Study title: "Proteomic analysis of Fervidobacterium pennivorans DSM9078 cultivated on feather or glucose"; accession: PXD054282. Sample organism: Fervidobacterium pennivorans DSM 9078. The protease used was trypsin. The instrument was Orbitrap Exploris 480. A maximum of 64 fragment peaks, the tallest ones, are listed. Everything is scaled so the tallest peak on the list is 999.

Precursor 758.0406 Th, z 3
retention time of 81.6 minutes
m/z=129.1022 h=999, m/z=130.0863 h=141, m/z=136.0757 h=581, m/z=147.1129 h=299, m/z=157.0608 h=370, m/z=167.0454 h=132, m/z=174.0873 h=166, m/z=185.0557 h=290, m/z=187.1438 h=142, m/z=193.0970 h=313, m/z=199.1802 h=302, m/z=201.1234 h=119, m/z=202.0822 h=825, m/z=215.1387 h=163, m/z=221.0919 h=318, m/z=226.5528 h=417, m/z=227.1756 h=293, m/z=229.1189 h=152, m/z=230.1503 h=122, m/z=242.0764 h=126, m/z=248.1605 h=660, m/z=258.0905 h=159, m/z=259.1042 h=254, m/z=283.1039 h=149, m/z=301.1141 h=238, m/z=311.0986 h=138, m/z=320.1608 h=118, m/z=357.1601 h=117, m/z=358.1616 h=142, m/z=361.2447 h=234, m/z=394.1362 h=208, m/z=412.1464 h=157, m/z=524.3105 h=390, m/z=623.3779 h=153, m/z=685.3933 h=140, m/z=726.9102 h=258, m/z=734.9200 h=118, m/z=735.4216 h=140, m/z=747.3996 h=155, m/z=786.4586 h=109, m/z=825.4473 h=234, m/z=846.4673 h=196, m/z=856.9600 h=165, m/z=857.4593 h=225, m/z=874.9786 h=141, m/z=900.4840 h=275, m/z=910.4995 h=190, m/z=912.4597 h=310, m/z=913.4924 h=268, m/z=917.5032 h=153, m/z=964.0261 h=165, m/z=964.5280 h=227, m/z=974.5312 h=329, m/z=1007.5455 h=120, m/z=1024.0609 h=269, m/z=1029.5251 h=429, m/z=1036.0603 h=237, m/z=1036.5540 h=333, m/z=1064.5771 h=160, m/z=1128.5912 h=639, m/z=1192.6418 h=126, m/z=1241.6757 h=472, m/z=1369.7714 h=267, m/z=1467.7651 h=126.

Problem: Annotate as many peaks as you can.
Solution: 147.1129 is y1+ | 747.3996 is y6+ | 846.4673 is y7+ | 917.5032 is y8+ | 1064.5771 is y9+ | 1192.6418 is y10+ | 1467.7651 is y12+ | 912.4597 is y15++ | 221.0919 is b2+ | 320.1608 is b3+ | 129.1022 is y1-H2O+ | 130.0863 is y1-NH3+ | 900.4840 is y8-NH3+ | 193.0970 is a2+ | 136.0757 is immonium Y

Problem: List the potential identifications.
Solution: {"GYVEPC[+57.0215]VFQQFAVDSIREK": "99%"}
Apparently also in the isolation window: SNGSTLEDVKIVENYVYITK (3+), giving 202.0822 is b2+ | 248.1605 is y2+ | 259.1042 is b3+ | 361.2447 is y3+ | 524.3105 is y4+ | 623.3779 is y5+ | 1029.5251 is y8+ | 1128.5912 is y9+ | 1241.6757 is y10+ | 1369.7714 is y11+